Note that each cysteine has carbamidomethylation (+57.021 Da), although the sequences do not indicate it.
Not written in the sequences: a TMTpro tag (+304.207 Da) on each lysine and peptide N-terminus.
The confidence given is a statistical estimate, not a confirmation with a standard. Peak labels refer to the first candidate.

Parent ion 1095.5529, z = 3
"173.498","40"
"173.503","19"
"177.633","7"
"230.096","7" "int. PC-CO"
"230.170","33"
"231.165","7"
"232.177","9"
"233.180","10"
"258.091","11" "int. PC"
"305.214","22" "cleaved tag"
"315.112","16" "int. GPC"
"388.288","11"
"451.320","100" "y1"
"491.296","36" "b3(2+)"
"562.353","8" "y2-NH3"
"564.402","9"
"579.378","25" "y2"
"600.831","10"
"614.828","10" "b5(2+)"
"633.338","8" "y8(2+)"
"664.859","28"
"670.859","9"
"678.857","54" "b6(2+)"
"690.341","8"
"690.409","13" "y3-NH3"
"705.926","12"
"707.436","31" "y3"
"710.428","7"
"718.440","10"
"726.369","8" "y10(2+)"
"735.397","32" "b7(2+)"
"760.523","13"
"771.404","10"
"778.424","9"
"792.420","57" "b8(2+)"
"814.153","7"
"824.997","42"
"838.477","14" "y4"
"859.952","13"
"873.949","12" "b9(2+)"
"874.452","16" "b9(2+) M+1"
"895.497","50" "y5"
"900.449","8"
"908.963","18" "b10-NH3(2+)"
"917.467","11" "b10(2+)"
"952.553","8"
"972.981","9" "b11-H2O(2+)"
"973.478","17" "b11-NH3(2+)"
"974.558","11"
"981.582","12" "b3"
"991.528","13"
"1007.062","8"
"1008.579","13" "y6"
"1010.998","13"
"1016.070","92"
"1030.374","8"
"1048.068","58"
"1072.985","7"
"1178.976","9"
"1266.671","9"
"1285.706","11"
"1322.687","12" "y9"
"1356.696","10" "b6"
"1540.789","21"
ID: KEDSCQLNYSEGPCLGMQQK
Reliability: very high, 99%
Chemical formula: C120[13C]21H229N31[15N]6O45S3
Calculated mass: 3283.6457 Da
Precursor error: -2.7 ppm
From protein: Protein AMBP (Ambp, Q64240)
Protein's organism: Rattus norvegicus
Order taken from the database: K1-D3, S4-C5, P13-C14

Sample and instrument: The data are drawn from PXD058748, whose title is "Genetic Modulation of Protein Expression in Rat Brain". Origin (species): Rattus norvegicus. Sample details: material: whole brain. The digest was prepared with trypsin. Fragment spectra were generated by HCD and measured on Orbitrap Fusion.